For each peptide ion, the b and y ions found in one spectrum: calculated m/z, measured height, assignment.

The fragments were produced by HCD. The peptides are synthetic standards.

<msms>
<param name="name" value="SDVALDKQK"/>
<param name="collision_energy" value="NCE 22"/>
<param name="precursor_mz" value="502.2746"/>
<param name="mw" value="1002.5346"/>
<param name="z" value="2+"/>
<mz>147.113 203.066 275.171 302.135 351.711 373.172 401.245 403.266 458.759 486.256 518.293 601.283 631.377 702.414 729.378 801.483 857.436</mz>
<intensity>17 16 7 32 5 20 100 23 11 9 17 14 33 62 3 14 15</intensity>
<assignment>"y1" "b2" "y2" "b3" "y6 2+" "b4" "y7 2+" "y3" "y8 2+" "b5" "y4" "b6" "y5" "y6" "b7" "y7" "b8"</assignment>
</msms>

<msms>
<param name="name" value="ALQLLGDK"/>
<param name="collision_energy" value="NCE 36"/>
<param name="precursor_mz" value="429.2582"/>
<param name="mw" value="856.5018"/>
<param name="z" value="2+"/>
<mz>147.113 185.128 216.626 262.140 313.187 319.161 432.245 545.329 673.388 786.472</mz>
<intensity>40 24 1 34 12 100 74 38 18 2</intensity>
<assignment>"y1" "b2" "y4 2+" "y2" "b3" "y3" "y4" "y5" "y6" "y7"</assignment>
</msms>

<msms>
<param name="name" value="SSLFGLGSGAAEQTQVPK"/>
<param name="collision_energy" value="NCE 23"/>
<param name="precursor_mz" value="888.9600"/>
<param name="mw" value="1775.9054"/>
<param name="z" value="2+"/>
<mz>244.166 288.155 343.234 492.245 605.329 700.399 745.386 801.928 829.441 900.479 971.516 1028.537 1115.569 1172.591 1285.675 1342.696 1533.754</mz>
<intensity>87 15 17 11 26 17 36 16 14 23 17 30 27 100 16 43 38</intensity>
<assignment>"y2" "b3" "y3" "b5" "b6" "y6" "y15 2+" "y16 2+" "y7" "y8" "y9" "y10" "y11" "y12" "y13" "y14" "b16"</assignment>
</msms>

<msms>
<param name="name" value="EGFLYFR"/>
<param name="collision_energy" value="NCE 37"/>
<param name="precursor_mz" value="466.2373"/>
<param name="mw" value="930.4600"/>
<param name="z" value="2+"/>
<mz>175.119 187.071 322.187 334.140 485.251 598.335 745.403 802.425</mz>
<intensity>45 11 48 3 100 50 9 9</intensity>
<assignment>"y1" "b2" "y2" "b3" "y3" "y4" "y5" "y6"</assignment>
</msms>

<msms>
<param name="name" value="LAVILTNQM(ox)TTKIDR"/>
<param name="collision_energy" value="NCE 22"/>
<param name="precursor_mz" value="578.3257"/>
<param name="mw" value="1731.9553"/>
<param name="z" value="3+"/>
<mz>175.119 185.128 284.197 397.281 510.365 561.782 612.306 668.848 725.390 774.924 810.443</mz>
<intensity>3 33 32 17 3 19 66 100 94 54 21</intensity>
<assignment>"y1" "b2" "b3" "b4" "b5" "y9 2+" "y10 2+" "y11 2+" "y12 2+" "y13 2+" "y14 2+"</assignment>
</msms>

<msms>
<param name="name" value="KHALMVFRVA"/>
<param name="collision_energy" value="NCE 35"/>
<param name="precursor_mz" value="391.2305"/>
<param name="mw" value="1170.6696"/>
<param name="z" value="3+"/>
<mz>133.584 169.103 189.123 225.645 246.650 266.161 291.165 296.184 337.198 345.224 450.282 492.284 492.293 581.323 591.361 680.391 722.402 835.486 906.523</mz>
<intensity>1 1 3 1 1 14 1 1 13 15 14 100 100 11 57 1 11 1 1</intensity>
<assignment>"b2 2+" "b3 2+" "y2" "b4 2+" "y4 2+" "b2" "b5 2+" "y5 2+" "b3" "y3" "b4" "b8 2+" "y4" "b5" "y5" "b6" "y6" "y7" "y8"</assignment>
</msms>

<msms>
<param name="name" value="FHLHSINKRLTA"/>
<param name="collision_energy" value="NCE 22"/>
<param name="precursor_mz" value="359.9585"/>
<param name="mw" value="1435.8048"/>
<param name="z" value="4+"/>
<mz>191.103 268.142 285.135 311.658 347.205 351.716 378.549 384.900 408.259 416.244 430.586 449.926 451.775 460.288 520.304 576.846 588.383 702.426</mz>
<intensity>3 14 13 2 5 6 2 25 6 6 100 10 32 3 7 3 2 8</intensity>
<assignment>"y2" "b4 2+" "b2" "b5 2+" "y9 3+" "y6 2+" "b9 3+" "y10 3+" "y7 2+" "b10 3+" "y11 3+" "b11 3+" "y8 2+" "y4" "y9 2+" "y10 2+" "y5" "y6"</assignment>
</msms>

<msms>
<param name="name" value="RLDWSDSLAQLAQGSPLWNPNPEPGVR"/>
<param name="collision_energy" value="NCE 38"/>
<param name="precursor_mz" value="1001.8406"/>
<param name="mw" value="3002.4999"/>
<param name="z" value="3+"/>
<mz>175.119 214.634 270.192 274.187 327.682 331.209 384.704 385.219 387.182 428.262 430.698 433.230 487.241 522.759 557.304 571.299 586.788 643.330 654.357 658.331 678.849 688.359 768.400 771.389 773.358 860.390 865.453 973.474 979.496 980.505 1044.511 1165.575 1172.569 1173.595 1278.659 1285.654 1356.691 1375.712 1462.744 1484.749 1519.765 1541.771 1628.803 1647.824 1718.861</mz>
<intensity>17 1 3 1 2 3 1 34 2 100 4 3 6 11 3 5 3 5 45 4 1 1 7 3 32 21 72 19 29 12 20 15 29 16 4 9 10 28 4 4 9 2 4 3 2</intensity>
<assignment>"y1" "y4 2+" "b2" "y2" "y6 2+" "y3" "y7 2+" "b3" "b6 2+" "y4" "b7 2+" "y8 2+" "b8 2+" "b9 2+" "y5" "b4" "b10 2+" "b11 2+" "y6" "b5" "b12 2+" "y12 2+" "y7" "b14 2+" "b6" "b7" "y8" "b8" "y9" "y18 2+" "b9" "y10" "b10" "y22 2+" "y11" "b11" "b12" "y12" "y13" "b13" "y14" "b14" "b15" "y15" "y16"</assignment>
</msms>

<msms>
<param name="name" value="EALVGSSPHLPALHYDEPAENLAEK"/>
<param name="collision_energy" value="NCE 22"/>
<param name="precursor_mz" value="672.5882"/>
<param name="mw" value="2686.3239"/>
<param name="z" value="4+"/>
<mz>147.113 201.087 276.155 314.171 347.193 413.239 436.230 496.264 566.277 574.320 580.309 639.796 649.658 682.009 708.326 711.020 740.031 743.359 759.038 764.868 774.399 792.061 829.755 848.912 853.434 871.452 878.437 905.455 1000.495 1022.510 1115.521 1278.585</mz>
<intensity>1 7 1 5 1 2 1 1 1 1 1 1 1 3 1 3 6 1 100 1 1 28 10 2 1 1 1 1 1 1 1 1</intensity>
<assignment>"y1" "b2" "y2" "b3" "y3" "b4" "y8 2+" "b10 2+" "y15 3+" "y5" "b12 2+" "y11 2+" "y17 3+" "y18 3+" "y12 2+" "y19 3+" "y20 3+" "b21 3+" "y21 3+" "y13 2+" "y7" "y22 3+" "y23 3+" "y15 2+" "y24 3+" "y8" "b9" "y16 2+" "y9" "y18 2+" "y10" "y11"</assignment>
</msms>